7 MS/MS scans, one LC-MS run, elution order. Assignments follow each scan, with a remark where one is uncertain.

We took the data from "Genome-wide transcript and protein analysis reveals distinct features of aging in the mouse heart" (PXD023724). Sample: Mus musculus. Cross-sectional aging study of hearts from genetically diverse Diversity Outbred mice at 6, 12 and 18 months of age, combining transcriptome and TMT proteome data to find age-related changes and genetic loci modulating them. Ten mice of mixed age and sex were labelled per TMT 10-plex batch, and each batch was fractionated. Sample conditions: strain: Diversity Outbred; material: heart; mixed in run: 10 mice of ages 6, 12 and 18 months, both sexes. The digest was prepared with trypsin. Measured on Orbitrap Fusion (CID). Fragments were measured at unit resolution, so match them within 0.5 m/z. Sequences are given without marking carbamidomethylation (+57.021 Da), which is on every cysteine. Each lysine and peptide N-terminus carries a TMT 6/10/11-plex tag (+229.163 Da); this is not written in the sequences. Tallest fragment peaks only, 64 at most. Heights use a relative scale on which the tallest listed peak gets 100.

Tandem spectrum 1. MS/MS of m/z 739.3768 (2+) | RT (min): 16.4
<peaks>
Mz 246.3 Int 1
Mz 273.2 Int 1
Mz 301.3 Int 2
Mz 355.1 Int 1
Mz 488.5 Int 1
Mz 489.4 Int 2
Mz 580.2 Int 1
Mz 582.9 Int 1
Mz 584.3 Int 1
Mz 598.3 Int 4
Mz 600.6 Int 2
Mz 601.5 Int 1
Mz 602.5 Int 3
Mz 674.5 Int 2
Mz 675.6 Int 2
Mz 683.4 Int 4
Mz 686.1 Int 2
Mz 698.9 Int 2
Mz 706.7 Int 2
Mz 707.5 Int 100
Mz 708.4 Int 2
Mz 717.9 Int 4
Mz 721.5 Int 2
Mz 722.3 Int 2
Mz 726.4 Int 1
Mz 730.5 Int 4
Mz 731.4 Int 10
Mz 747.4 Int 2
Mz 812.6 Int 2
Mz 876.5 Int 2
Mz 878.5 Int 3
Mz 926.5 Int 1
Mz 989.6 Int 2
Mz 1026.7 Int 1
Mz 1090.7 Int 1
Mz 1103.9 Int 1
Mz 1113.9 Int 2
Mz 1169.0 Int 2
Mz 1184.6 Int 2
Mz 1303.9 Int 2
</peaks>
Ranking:
* ASTIEM[+15.9949]PQQ[+0.9840]AR - fair
* ASTIEM[+15.9949]PQ[+0.9840]QAR - speculative
Localization is not certain.
Species: Mus musculus
Peak assignments for the leading candidate: {"b5": 731.4, "b6": 878.5, "b4": 602.5, "y5": 600.6, "b10": 1303.9, "y6": 747.4, "y5 isotope": 601.5, "y2": 246.3}

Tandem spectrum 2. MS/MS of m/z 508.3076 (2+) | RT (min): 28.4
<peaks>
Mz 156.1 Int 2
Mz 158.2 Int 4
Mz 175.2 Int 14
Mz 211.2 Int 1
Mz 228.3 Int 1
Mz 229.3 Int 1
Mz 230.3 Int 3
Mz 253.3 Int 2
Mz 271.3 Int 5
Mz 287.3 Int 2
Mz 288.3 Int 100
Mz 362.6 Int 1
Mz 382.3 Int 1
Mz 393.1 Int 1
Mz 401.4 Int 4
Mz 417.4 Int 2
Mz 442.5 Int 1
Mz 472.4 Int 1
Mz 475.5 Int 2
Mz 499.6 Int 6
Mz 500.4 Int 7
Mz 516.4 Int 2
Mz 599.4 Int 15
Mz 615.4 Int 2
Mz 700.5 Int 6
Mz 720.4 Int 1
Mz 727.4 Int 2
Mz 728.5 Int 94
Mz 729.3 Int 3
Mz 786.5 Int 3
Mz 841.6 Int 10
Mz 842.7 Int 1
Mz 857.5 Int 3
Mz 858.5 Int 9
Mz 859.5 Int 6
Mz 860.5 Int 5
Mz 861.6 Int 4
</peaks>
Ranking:
* GNVVELR - firm
Chemical formula: C41[13C]4H79N12[15N]O13 | Matched intensity: 81% | Peptide ends: one end was not made by the enzyme
Peak assignments: {"y2": 288.3, "b5": 728.5, "b4": 599.4, "y1": 175.2, "b6": 841.6, "b3": 500.4, "a5": 700.5, "y2-NH3": 271.3, "y1-NH3": 158.2, "b2": 401.4, "b5 isotope": 729.3, "y3": 417.4, "b6 isotope": 842.7}

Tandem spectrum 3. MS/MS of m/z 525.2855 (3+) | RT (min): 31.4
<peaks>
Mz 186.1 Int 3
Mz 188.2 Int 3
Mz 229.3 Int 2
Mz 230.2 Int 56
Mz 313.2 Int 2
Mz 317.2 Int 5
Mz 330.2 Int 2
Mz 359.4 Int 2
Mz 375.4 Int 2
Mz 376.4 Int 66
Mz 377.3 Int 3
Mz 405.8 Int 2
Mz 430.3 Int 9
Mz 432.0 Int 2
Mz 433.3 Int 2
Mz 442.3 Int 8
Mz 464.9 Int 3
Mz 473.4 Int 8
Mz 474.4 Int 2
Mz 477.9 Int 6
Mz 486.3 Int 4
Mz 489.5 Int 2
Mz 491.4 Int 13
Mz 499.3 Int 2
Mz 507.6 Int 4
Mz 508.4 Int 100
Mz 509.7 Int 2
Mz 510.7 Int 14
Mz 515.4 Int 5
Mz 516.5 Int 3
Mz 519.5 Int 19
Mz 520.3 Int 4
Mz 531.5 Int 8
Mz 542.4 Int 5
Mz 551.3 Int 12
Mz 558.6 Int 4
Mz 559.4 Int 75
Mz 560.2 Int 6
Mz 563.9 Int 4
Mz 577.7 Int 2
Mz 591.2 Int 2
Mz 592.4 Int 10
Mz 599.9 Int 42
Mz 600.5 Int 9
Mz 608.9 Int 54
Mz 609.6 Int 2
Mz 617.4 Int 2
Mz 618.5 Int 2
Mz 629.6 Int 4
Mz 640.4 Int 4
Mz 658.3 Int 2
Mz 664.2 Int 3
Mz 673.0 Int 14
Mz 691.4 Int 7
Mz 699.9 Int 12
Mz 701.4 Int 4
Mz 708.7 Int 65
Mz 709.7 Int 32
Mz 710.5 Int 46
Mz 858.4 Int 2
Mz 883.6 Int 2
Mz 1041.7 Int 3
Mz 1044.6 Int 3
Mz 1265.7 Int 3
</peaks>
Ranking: none found

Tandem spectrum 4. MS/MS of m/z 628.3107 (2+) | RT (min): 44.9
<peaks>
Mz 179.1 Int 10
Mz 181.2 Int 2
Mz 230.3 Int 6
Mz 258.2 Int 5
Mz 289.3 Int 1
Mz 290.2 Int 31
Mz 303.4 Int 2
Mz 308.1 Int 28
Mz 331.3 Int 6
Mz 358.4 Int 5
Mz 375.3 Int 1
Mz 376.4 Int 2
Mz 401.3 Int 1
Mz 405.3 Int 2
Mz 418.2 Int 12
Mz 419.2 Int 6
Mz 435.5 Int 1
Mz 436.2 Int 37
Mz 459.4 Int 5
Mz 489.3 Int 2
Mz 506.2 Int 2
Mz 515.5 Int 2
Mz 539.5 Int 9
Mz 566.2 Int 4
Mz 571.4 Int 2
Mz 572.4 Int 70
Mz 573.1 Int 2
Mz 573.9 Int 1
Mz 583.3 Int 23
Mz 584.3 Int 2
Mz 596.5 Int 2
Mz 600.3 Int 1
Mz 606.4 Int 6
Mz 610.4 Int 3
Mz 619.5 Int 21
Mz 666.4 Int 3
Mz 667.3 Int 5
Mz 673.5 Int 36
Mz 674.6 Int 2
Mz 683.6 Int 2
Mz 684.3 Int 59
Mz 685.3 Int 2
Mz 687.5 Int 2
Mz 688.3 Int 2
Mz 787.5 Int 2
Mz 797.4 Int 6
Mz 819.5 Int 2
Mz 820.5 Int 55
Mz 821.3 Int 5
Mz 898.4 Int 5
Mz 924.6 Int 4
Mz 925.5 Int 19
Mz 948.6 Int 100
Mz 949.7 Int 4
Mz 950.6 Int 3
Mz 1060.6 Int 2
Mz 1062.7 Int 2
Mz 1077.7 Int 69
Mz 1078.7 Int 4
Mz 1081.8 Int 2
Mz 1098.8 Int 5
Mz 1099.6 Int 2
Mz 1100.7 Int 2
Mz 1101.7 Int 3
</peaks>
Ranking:
* QTITFQEC - firm
Chemical formula: C51[13C]4H87N12[15N]O18S | Matched intensity: 82% | Species: Mus musculus | Peptide ends: one end was not made by the enzyme
Peak assignments: {"b6": 948.6, "b3": 572.4, "b7": 1077.7, "y5": 684.3, "b5": 820.5, "y3": 436.2, "b4": 673.5, "y2-H2O": 290.2, "y2": 308.1, "y4": 583.3, "p-H2O²⁺": 619.5, "y3-H2O": 418.2, "y1": 179.1, "y6": 797.4, "y7": 898.4, "b1": 358.4, "y5-NH3": 667.3, "b2": 459.4, "b7 isotope": 1078.7, "y4-NH3": 566.2, "b6 isotope": 949.7, "y5-H2O": 666.4, "y5 isotope": 685.3, "y4 isotope": 584.3, "b4 isotope": 674.6}

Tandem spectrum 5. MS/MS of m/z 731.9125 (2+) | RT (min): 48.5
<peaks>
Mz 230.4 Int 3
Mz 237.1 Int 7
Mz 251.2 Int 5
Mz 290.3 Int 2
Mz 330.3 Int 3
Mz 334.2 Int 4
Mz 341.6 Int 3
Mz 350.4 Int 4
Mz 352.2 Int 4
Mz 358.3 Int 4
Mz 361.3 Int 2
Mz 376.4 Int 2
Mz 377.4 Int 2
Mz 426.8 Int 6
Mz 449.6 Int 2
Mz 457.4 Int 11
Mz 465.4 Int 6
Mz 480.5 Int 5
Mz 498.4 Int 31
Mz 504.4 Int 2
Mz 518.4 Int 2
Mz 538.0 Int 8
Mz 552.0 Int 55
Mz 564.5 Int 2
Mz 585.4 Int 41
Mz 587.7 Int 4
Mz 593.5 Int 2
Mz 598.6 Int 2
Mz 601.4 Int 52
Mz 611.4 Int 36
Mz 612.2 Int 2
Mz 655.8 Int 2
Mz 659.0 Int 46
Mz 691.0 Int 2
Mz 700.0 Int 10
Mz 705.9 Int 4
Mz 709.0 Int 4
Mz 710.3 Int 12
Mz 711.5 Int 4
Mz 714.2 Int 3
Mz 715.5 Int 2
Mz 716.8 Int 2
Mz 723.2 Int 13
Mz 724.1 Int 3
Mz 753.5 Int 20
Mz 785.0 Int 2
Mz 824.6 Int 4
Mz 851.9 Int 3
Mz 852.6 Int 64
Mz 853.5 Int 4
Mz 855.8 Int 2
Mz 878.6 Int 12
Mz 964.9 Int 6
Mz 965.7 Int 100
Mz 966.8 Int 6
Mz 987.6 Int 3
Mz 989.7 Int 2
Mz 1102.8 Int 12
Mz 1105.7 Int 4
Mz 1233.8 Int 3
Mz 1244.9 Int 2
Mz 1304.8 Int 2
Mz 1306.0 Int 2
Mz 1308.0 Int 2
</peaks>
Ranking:
* QVQPAVLHVDQ - firm
Chemical formula: C62[13C]4H108N17[15N]O19 | Matched intensity: 79% | Species: Mus musculus | Peptide ends: one end was not made by the enzyme
Peak assignments: {"b7": 965.7, "b6": 852.6, "b8²⁺": 552.0, "b9²⁺": 601.4, "b10²⁺": 659.0, "b3": 585.4, "y5": 611.4, "y4": 498.4, "b5": 753.5, "p-H2O²⁺": 723.2, "y8": 878.6, "y6": 710.3, "b8": 1102.8, "b2": 457.4, "b7 isotope": 966.8, "y10": 1105.7, "y6 isotope": 711.5, "a6": 824.6, "b6 isotope": 853.5, "b1": 358.3, "a1": 330.3, "y5 isotope": 612.2, "y3": 361.3}

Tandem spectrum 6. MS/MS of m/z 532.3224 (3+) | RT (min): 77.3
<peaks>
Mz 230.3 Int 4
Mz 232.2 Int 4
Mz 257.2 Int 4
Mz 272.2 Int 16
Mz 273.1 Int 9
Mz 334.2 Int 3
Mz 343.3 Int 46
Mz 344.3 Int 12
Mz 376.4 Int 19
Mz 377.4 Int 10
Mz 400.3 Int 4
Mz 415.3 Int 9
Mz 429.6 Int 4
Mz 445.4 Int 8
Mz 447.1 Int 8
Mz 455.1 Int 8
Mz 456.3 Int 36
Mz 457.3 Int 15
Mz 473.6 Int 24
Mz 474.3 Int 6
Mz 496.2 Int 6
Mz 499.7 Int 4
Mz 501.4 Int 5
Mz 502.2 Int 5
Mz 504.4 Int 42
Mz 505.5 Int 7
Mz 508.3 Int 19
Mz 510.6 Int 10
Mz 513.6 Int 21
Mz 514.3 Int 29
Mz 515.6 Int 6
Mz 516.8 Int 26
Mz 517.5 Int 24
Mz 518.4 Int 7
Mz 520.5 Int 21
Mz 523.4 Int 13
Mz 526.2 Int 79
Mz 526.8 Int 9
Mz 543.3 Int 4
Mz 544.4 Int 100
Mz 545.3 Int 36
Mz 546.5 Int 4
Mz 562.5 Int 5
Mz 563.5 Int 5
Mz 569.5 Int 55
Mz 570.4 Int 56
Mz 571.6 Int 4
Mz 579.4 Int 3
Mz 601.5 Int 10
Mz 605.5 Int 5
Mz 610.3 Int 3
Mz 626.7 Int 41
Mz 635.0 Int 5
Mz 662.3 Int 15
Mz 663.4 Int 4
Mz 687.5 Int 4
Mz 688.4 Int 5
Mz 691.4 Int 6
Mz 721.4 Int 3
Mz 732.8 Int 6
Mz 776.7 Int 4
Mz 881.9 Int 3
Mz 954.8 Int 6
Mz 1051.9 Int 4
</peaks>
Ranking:
* GSAVPPSTVLLAPR selected as M+1 - tentative
Peak assignments: {"b4": 544.4, "y5": 569.5, "y3": 343.3, "b9-H2O²⁺": 504.4, "b11²⁺": 626.7, "b4 isotope": 545.3, "y4": 456.3, "y10-H2O²⁺": 516.8, "b9²⁺": 513.6, "y7-H2O²⁺": 376.4, "y2": 272.2, "y4 isotope": 457.3, "b12²⁺": 662.3, "b3": 445.4}

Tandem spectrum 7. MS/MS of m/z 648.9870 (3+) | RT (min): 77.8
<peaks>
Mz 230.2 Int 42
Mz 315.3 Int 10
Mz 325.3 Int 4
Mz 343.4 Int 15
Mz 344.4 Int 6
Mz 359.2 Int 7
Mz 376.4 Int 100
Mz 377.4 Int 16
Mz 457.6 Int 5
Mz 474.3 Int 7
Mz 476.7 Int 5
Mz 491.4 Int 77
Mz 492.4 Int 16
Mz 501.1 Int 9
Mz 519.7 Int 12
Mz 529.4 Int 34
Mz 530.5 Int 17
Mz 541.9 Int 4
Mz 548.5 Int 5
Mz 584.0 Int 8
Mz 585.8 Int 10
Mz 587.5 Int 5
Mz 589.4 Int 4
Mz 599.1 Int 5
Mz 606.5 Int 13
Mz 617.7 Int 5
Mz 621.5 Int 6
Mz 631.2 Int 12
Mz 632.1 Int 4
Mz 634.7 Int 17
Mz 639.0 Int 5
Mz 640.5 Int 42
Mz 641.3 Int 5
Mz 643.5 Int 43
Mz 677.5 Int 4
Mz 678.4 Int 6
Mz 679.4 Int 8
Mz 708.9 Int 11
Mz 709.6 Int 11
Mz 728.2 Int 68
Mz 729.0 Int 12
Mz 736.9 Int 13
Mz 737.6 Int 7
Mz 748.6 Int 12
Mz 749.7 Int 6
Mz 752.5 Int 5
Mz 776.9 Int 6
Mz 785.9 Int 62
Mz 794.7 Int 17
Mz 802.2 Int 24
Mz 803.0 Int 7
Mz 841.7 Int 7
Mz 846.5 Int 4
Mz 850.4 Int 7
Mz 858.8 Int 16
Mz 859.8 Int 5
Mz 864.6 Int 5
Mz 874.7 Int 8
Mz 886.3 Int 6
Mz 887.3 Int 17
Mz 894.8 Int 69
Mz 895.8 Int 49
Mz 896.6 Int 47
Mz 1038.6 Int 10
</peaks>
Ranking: not identified